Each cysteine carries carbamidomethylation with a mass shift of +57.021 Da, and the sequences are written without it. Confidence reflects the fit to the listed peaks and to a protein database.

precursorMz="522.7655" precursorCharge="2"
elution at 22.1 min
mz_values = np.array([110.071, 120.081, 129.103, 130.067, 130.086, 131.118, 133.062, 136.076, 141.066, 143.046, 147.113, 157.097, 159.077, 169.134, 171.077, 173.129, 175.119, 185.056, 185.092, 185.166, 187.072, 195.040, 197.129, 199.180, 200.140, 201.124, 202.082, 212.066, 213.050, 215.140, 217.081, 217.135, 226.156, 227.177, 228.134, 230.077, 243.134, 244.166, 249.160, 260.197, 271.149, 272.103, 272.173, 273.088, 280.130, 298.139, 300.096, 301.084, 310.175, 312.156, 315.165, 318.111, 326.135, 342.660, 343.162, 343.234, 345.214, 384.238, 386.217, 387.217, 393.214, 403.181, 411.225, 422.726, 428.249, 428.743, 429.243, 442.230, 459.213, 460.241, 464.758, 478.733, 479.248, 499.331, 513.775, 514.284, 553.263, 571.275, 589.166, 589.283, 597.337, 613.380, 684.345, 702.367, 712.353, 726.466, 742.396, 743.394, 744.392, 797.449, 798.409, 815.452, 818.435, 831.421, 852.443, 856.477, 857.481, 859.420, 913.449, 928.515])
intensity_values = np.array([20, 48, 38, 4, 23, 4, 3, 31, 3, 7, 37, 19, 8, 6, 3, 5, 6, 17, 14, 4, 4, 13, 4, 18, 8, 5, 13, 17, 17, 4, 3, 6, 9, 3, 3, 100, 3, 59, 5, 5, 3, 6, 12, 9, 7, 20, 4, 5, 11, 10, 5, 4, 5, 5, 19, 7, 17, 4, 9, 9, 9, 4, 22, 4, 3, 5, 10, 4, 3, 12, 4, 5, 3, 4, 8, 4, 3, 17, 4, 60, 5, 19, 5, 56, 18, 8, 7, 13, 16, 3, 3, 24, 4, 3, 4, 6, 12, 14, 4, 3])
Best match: DNLIEDTPK
ID confidence: 0.99
PTMs: none
Formula: C44H73N11O18
Precursor mass error: +2.8 ppm
Matched intensity: 48%
Bonds covered: 7 of 8
Precursor neutral mass: 1043.516 Da
Residues the ladder does not order: D1-N2
What each peak is:
- 230.077: b2
- 589.283: y5
- 244.166: y2
- 702.367: y6
- 129.103: y1-H2O
- 147.113: y1
- 815.452: y7
- 130.086: y1-NH3
- 343.162: b3
- 199.180: internal-LI-CO
- 571.275: y5-H2O
- 213.050: b2-NH3
- 212.066: b2-H2O
- 345.214: y3
- 202.082: a2
- 460.241: y4
- 226.156: y2-H2O
- 200.140: internal-NL-CO
- 326.135: b3-NH3
- 315.165: a3
- 215.140: internal-IE-CO
- 442.230: y4-H2O
- 217.081: internal-DT
- 227.177: internal-LI
- 228.134: internal-NL
- 243.134: internal-IE

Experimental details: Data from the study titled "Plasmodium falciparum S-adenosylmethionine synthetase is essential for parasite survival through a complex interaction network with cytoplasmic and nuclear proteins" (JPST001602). Experimental condition: organism: Plasmodium falciparum; strain: NF54; extract: streptavidin pull-down of biotinylated proteins; method: nanoLC-MS/MS Orbitrap Exploris 480 DDA positive mode. Peptides were generated by digestion with trypsin. The method of fragmentation was HCD.